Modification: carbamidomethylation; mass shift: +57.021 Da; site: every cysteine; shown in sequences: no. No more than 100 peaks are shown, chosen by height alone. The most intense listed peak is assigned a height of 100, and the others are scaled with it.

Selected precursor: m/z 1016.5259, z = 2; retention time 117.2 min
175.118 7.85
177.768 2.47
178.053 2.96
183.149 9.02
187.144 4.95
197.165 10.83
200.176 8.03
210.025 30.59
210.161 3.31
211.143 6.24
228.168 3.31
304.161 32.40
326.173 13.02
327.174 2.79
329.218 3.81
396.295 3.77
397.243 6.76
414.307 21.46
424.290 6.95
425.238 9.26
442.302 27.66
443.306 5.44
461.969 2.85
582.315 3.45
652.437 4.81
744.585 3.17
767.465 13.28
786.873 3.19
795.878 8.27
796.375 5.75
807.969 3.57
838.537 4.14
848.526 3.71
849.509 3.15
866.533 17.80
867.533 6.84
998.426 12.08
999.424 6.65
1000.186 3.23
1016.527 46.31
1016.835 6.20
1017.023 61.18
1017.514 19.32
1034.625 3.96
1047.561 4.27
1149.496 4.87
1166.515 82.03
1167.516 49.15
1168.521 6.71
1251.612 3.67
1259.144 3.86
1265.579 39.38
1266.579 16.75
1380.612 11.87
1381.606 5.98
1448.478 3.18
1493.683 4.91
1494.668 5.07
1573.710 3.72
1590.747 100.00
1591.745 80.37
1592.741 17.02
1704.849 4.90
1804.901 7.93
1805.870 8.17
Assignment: KVTLPLDVPAPYTSMDER
Confidence: 99%
Modified residues: none; Theoretical neutral mass: 2031.0347 Da; Precursor error: +1.3 ppm; Explained intensity: 83%; Bonds covered: 10 of 17; Neutral mass: 2031.037 Da
Peak assignments:
175.118  y1
200.176  a2
210.161  b2-H2O
211.143  b2-NH3
228.168  b2
304.161  y2
326.173  internal PLD
327.174  internal PLD M+1
329.218  b3
414.307  a4
424.290  b4-H2O
425.238  internal PLDV
442.302  b4
443.306  b4 M+1
652.437  b6
767.465  b7
786.873  y14-H2O++
795.878  y14++
796.375  y14++ M+1
838.537  a8
848.526  b8-H2O
849.509  b8-NH3
866.533  b8
867.533  b8 M+1
998.426  y8
999.424  y8 M+1
1016.527  precursor++
1017.023  precursor++ M+1
1034.625  b10
1149.496  y10-NH3
1166.515  y10
1167.516  y10 M+1
1168.521  y10 M+2
1265.579  y11
1266.579  y11 M+1
1380.612  y12
1381.606  y12 M+1
1493.683  y13
1573.710  y14-NH3
1590.747  y14
1591.745  y14 M+1
1592.741  y14 M+2

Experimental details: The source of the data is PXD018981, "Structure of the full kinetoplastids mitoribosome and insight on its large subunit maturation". The study's record names Leishmania tarentolae and Trypanosoma cruzi cruzi. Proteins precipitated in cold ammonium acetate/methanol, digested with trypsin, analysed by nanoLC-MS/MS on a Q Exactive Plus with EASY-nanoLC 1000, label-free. Protease: trypsin.